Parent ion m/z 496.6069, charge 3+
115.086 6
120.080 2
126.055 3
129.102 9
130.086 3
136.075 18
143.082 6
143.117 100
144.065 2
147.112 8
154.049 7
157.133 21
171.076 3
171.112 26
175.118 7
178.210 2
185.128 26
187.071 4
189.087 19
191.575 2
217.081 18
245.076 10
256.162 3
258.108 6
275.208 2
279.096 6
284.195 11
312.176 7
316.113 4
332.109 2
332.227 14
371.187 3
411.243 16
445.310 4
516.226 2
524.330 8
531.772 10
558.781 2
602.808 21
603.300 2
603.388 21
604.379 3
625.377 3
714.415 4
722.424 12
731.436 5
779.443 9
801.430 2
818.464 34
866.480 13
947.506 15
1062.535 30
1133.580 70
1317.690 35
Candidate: GILAADESQGTIGKK - 99%
Mods: none
Molecular formula: C63H110N18O23
Monoisotopic mass: 1486.7991 Da
Mass error: -0.2 ppm
Intensity explained: 72%
Bond coverage: 11 of 14
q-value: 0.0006
Residues the ladder does not order: G1-I2, Q9-T11
Assignments:
m/z 147.11: y1
m/z 275.21: y2
m/z 332.23: y3
m/z 445.31: y4
m/z 731.44: y7
m/z 818.46: y8
m/z 947.51: y9
m/z 1062.54: y10
m/z 531.77: y10^2+
m/z 1133.58: y11
m/z 602.81: y12^2+
m/z 1317.69: y13
m/z 171.11: b2
m/z 284.20: b3
m/z 129.10: y1-H2O
m/z 130.09: y1-NH3
m/z 714.42: y7-NH3
m/z 558.78: y11-NH3^2+
m/z 143.12: a2
m/z 115.09: int(AA-CO)
m/z 143.08: int(AA)
m/z 157.13: int(LA-CO)
m/z 185.13: int(LA)
m/z 187.07: int(AD)
m/z 245.08: int(DE)
m/z 256.16: int(LAA)
m/z 258.11: int(AAD)
m/z 316.11: int(ADE)
m/z 332.11: int(DES)
m/z 371.19: int(LAAD)
Likely interfering peptide: SEYDESGPTIVHR (3+, m/z 497.24): y1 175.12, b2 217.08, y2 312.18, y3 411.24, y4 524.33, y5 625.38, y6 722.42, y7 779.44, y8 866.48

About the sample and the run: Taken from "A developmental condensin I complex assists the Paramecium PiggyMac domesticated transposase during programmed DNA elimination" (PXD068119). Organism(s): Paramecium tetraurelia. Protein digestion was performed with trypsin. Measured on timsTOF Pro 2.